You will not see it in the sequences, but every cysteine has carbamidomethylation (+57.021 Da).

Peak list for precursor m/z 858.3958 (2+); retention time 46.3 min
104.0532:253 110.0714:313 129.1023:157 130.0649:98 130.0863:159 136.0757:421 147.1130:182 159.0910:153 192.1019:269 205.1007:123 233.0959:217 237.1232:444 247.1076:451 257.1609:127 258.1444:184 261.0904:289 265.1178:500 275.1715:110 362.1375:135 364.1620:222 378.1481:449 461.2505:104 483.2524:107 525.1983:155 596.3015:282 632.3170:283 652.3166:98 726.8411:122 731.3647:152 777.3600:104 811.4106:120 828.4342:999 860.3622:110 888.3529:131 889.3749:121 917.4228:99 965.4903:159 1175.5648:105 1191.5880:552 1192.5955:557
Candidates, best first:
  YTMEPEHPVGNWQK [high, 99%]
Mods: none
Monoisotopic mass: 1714.7773 Da
Backbone bonds with an ion: 8 of 13
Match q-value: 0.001
Order taken from the database: Y1-T2, M3-E4, P5-E6, P8-V9, G10-N11
Ions assigned:
immonium M	104.0532
immonium H	110.0714
y1-18	129.1023
y1-17	130.0863
immonium Y	136.0757
y1	147.1130
immonium W	159.0910
internal-TM-28	205.1007
internal-TM	233.0959
a2	237.1232
b2-18	247.1076
y2-18	257.1609
y2-17	258.1444
internal-ME	261.0904
b2	265.1178
y2	275.1715
internal-TME	362.1375
internal-PEH	364.1620
b3-18	378.1481
y3	461.2505
y8^2	483.2524
b4	525.1983
y10^2	596.3015
y5	632.3170
y7-17	811.4106
y7	828.4342
a7	860.3622
b7	888.3529
y8	965.4903
y10	1191.5880
y10 M+1	1192.5955

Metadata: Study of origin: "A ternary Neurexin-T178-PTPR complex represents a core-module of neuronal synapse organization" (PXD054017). The study's record names Mus musculus and Rattus norvegicus. The protease used was trypsin.